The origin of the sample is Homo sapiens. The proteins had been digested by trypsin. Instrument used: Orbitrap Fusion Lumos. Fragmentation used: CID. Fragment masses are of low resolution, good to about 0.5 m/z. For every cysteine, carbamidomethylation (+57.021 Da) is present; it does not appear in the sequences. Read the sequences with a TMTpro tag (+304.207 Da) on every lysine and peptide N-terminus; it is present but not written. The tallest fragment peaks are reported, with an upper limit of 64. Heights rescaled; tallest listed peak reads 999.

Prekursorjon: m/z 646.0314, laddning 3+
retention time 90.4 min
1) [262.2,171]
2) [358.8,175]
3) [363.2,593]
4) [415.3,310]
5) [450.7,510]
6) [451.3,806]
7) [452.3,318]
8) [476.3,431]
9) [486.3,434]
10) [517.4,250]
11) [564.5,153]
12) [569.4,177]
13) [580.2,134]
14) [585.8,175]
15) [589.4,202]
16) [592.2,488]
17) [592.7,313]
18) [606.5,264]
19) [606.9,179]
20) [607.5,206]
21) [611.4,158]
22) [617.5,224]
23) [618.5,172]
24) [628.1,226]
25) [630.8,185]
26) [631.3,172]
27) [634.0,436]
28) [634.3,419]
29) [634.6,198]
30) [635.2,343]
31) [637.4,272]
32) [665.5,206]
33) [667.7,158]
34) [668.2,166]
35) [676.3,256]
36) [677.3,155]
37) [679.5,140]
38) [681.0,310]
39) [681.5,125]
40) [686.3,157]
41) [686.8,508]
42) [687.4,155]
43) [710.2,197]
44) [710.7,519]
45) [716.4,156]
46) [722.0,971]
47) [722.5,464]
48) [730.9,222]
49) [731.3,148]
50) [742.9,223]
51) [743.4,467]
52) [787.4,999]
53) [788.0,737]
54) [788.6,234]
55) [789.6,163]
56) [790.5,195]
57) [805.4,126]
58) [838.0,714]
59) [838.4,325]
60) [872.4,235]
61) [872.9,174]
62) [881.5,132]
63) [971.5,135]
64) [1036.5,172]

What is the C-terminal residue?
Arginine (R).

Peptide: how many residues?
Peptide length = 15 residues.

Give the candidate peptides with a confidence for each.
AQLVLAACESLLTSR
Posterior probability: 99%

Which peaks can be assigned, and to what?
ion	m/z
b12²⁺	787.4
b11-H2O²⁺	722.0
b13²⁺	838.0
y3	363.2
b7²⁺	486.3
y4	476.3
y6	676.3
b3	617.5
b11²⁺	730.9
b10-H2O²⁺	665.5
y5 or a3	589.4
b9²⁺	630.8
y9	1036.5
y2	262.2
b4	716.4
b7	971.5
b14²⁺	881.5
y7	805.4

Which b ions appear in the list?
b3, b4, b7, b9, b11, b12, b13 and b14.